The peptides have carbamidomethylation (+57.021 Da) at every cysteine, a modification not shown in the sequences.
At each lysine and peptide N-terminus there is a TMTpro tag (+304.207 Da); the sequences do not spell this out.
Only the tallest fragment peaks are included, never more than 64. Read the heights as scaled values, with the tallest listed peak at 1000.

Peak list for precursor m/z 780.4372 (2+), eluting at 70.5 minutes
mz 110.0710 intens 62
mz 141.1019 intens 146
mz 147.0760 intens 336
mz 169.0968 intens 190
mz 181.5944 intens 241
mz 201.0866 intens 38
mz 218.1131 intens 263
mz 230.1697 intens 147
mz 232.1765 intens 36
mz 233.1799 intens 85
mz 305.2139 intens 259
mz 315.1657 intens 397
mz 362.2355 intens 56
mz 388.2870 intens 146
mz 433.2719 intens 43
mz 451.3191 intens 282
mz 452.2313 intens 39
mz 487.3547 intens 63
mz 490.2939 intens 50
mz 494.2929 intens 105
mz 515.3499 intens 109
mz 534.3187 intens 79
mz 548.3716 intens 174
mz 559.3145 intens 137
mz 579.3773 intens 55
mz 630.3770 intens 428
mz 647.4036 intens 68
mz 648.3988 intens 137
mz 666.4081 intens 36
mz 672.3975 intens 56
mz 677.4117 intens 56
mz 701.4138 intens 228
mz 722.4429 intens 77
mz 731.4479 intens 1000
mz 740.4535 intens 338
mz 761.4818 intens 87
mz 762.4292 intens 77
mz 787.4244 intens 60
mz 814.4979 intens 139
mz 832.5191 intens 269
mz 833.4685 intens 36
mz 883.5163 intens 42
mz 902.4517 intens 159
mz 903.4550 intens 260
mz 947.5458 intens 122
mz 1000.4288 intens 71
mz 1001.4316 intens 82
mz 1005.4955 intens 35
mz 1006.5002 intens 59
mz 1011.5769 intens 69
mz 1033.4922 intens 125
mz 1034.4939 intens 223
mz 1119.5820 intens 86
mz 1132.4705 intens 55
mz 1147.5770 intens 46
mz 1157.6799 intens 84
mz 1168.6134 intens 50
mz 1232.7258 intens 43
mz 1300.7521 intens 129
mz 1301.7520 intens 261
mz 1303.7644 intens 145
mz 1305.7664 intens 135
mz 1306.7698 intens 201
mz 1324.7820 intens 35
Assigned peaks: 305.2139 tag ion, 451.3191 y1, 487.3547 a2, 515.3499 b2, 579.3773 y2, 630.3770 b3, 648.3988 y3-H3PO4, 701.4138 b4, 731.4479 parent-H3PO4²⁺, 761.4818 y4-H3PO4, 814.4979 b5, 832.5191 y5-H3PO4, 883.5163 b6-H3PO4, 947.5458 y6-H3PO4, 1011.5769 b7-H3PO4
Likeliest peptide: PLDAIS(+79.97)QK
Est. probability: 99%
Elemental formula: C54[13C]14H117N12[15N]4O22P | Calculated monoisotopic mass: 1558.8617 Da | Precursor error: -1.2 ppm | Bonds covered: 6 of 7

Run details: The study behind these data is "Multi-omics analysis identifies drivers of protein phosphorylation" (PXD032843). Sampled organism(s): Mus musculus. Sample conditions: strain: Collaborative Cross strains (mixed in multiplex); material: heart; treatment: fasted 6 hours; extract: Fe-NTA phosphopeptide enrichment; multiplexed samples: male and female mice of 58 Collaborative Cross strains plus pooled reference. Proteolysis was carried out with trypsin. Frag. method: HCD.